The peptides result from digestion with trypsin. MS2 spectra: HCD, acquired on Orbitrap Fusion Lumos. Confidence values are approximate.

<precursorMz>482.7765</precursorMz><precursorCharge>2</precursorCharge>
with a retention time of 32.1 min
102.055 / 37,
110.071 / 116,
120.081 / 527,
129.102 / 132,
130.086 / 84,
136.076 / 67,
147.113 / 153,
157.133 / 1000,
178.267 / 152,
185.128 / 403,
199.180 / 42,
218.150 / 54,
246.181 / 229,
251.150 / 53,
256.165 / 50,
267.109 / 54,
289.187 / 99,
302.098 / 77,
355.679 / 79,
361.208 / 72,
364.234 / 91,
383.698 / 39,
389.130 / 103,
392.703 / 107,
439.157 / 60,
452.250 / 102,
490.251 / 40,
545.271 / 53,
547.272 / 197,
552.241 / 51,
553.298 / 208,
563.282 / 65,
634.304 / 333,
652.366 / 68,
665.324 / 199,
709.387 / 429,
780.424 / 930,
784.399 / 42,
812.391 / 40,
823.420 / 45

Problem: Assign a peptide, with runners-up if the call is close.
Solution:
1) ALAGVTYAAK - 99%

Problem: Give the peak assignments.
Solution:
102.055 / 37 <unknown>,
110.071 / 116 <unknown>,
120.081 / 527 <unknown>,
129.102 / 132 <y(1)-H2O>,
130.086 / 84 <y(1)-NH3>,
136.076 / 67 <imm(Y)>,
147.113 / 153 <y(1)>,
157.133 / 1000 <a(2)>,
178.267 / 152 <unknown>,
185.128 / 403 <b(2)>,
199.180 / 42 <unknown>,
218.150 / 54 <y(2)>,
246.181 / 229 <unknown>,
251.150 / 53 <unknown>,
256.165 / 50 <b(3)>,
267.109 / 54 <unknown>,
289.187 / 99 <y(3)>,
302.098 / 77 <unknown>,
355.679 / 79 <unknown>,
361.208 / 72 <unknown>,
364.234 / 91 <unknown>,
383.698 / 39 <unknown>,
389.130 / 103 <unknown>,
392.703 / 107 <unknown>,
439.157 / 60 <unknown>,
452.250 / 102 <y(4)>,
490.251 / 40 <unknown>,
545.271 / 53 <unknown>,
547.272 / 197 <unknown>,
552.241 / 51 <unknown>,
553.298 / 208 <y(5)>,
563.282 / 65 <unknown>,
634.304 / 333 <unknown>,
652.366 / 68 <y(6)>,
665.324 / 199 <unknown>,
709.387 / 429 <y(7)>,
780.424 / 930 <y(8)>,
784.399 / 42 <unknown>,
812.391 / 40 <unknown>,
823.420 / 45 <unknown>

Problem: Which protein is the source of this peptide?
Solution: BAR/IMD domain-containing adapter protein 2 (BAIAP2, A0A2I3MAF6, Papio anubis), residues 41 to 50.

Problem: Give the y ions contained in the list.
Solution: y1, y2, y3, y4, y5, y6, y7 and y8.